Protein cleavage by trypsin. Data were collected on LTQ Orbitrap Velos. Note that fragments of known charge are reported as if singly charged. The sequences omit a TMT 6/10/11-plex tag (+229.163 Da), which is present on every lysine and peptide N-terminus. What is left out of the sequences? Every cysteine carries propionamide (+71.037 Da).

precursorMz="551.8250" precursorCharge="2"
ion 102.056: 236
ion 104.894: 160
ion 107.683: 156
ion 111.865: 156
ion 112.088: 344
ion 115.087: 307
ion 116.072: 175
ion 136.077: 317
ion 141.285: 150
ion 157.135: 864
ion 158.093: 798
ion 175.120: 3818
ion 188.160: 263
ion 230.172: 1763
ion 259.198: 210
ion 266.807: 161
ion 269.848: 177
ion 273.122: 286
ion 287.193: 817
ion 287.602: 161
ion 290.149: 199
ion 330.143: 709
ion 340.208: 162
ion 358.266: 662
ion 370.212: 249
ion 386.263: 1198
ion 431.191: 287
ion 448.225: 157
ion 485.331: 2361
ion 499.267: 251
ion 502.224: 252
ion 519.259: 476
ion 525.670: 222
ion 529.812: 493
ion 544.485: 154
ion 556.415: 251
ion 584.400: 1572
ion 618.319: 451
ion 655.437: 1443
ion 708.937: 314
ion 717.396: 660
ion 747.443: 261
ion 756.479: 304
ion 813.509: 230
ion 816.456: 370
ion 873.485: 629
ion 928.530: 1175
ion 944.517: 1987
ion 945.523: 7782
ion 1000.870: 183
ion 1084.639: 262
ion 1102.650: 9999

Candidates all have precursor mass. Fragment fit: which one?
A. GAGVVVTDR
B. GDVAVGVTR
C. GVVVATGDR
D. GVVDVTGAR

It is C, GVVVATGDR. b and y ions matched in the spectrum: 6 for A, 4 for B, 14 for C and 8 for D.

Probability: 0.99
Labelled peaks:
m/z 112.09: immonium R-NH3
m/z 158.09: y(1)-NH3
m/z 175.12: y(1)
m/z 230.17: tag ion
m/z 259.20: a(1)
m/z 273.12: y(2)-NH3
m/z 287.19: b(1)
m/z 290.15: y(2)
m/z 330.14: y(3)-NH3
m/z 358.27: a(2)
m/z 386.26: b(2)
m/z 431.19: y(4)-NH3
m/z 448.23: y(4)
m/z 485.33: b(3)
m/z 502.22: y(5)-NH3
m/z 519.26: y(5)
m/z 584.40: b(4)
m/z 618.32: y(6)
m/z 655.44: b(5)
m/z 717.40: y(7)
m/z 756.48: b(6)
m/z 813.51: b(7)
m/z 816.46: y(8)
m/z 928.53: b(8)
m/z 1102.65: precursor